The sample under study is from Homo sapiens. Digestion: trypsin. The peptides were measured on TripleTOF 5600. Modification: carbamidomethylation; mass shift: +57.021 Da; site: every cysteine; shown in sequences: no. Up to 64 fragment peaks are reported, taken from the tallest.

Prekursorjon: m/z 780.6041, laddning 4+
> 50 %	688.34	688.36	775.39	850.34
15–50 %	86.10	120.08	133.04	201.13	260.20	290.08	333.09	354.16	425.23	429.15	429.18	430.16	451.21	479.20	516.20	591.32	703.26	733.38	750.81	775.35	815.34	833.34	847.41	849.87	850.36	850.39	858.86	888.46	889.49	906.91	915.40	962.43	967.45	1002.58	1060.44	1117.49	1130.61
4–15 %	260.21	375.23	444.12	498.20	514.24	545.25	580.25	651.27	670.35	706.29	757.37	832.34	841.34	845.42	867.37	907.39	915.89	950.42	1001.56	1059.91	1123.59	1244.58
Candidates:
  CGDQNKFPEDHTAESICELLSPTDDLK (prob. 99%)
Modifications: only the fixed ones; Monoisotopic mass: 3118.3859 Da; From protein: Reversion-inducing cysteine-rich protein with Kazal motifs (RECK, O95980); Location: 443-469; Taxon: Homo sapiens; Stretches of unproven order: C1-D3, Q4-F7, P8-A13, P22-D24, L26-K27
Marked peaks: 260.20 = y2, 375.23 = y3, 688.36 = y6, 775.39 = y7, 888.46 = y8, 1001.56 = y9, 1130.61 = y10, 757.37 = y20^3+, 333.09 = b3, 850.36 = b7, 750.81 = b13^2+, 815.34 = b14^2+, 858.86 = b15^2+, 915.40 = b16^2+, 1059.91 = b18^2+, 670.35 = y6-H2O, 444.12 = b4-NH3, 832.34 = b7-H2O, 833.34 = b7-NH3, 706.29 = b12-H2O^2+, 849.87 = b15-H2O^2+, 850.34 = b15-NH3^2+, 133.04 = a1, 201.13 = SI internal, 290.08 = CE internal, 86.10 = imm(L/I), 120.08 = imm(F)